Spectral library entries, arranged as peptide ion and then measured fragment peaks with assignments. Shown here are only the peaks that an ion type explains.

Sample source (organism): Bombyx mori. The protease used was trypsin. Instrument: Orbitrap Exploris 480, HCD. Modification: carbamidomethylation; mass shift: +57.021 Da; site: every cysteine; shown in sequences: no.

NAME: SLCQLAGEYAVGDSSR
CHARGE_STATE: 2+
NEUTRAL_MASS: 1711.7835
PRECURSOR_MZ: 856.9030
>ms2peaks
(173.1286 25) (a_2)
(175.1192 13) (y_1)
(201.1237 17) (b_2)
(214.1554 3) (internal-QL-CO)
(242.1505 4) (internal-QL)
(262.1520 4) (y_2)
(274.1242 3) (internal-LC)
(289.0969 61) (internal-CQ)
(343.1451 3) (b_3-H2O)
(349.1836 34) (y_3)
(361.1545 18) (b_3)
(402.1809 21) (internal-LCQ)
(464.2083 5) (y_4)
(471.1984 5) (b_4-H2O)
(472.1888 3) (b_4-NH3)
(473.2174 6) (internal-CQLA)
(489.2130 12) (b_4)
(504.2057 3) (y_5-NH3)
(521.2324 34) (y_5)
(574.3032 5) (a_5)
(584.2856 5) (b_5-H2O)
(585.2734 5) (b_5-NH3)
(602.2981 9) (b_5)
(620.3008 17) (y_6)
(655.3210 3) (b_6-H2O)
(673.3329 3) (b_6)
(691.3387 23) (y_7)
(854.4016 35) (y_8)
(983.4448 14) (y_9)
(1022.4541 5) (b_9)
(1040.4661 90) (y_10)
(1093.4912 5) (b_10)
(1111.5038 100) (y_11)
(1224.5889 39) (y_12)
(1335.6261 7) (y_13-NH3)
(1352.6469 15) (y_13)
(1512.6826 5) (y_14)
//
Confidence: 99%